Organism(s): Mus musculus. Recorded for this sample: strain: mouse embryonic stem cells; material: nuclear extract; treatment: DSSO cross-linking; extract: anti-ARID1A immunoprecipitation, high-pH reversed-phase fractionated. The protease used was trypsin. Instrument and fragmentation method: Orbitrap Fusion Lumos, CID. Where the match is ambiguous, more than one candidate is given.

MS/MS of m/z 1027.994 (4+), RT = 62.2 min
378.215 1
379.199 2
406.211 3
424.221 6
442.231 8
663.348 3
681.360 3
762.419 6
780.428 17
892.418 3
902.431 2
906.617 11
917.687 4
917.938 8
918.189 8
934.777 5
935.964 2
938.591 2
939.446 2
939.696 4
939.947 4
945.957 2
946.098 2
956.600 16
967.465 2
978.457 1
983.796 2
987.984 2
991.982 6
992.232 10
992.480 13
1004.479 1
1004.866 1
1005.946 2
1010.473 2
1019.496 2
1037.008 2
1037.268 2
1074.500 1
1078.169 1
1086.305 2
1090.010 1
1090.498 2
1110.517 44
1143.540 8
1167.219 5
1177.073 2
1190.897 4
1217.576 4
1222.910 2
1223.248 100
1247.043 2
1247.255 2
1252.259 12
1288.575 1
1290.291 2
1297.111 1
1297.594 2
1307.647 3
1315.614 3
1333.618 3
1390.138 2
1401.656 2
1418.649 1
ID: SGPLSPAAVPGNQMPPRPPSGQSDS(-h2o)IMHPSMNQSSIAQDR
Reliability: outside chance, 10%
Lower-ranked matches: SGPLSPAAVPGNQMPPRPPSGQSDSIMHPS(-h2o)MNQSSIAQDR, outside chance, 5%; SGPLSPAAVPGNQMPPRPPSGQSDSIMHPSMNQSS(-h2o)IAQDR, outside chance, 5%; SGPLSPAAVPGNQMPPRPPSGQSDSIMHPSMNQS(-h2o)SIAQDR, outside chance, 5%
These differ only in where the modification sits.
Observed mass: 4107.947 Da
Annotated peaks under the best match:
  1333.618 y12
  892.418 y16^2
  902.431 y25^3
  1401.656 y26^2
  934.777 y26^3
  978.457 y27^3
  1078.169 y30^3
  1110.517 y31^3
  1143.540 y32^3
  1167.219 y33^3
  1190.897 y34^3
  1223.248 y35^3
  1252.259 y36^3
  991.982 y38^4
  442.231 b5
  681.360 b8
  780.428 b9
  1307.647 b14
  1315.614 y12-H2O
  424.221 b5-H2O
  663.348 b8-H2O
  762.419 b9-H2O
  992.232 y38^4+i
  992.480 y38^4+2i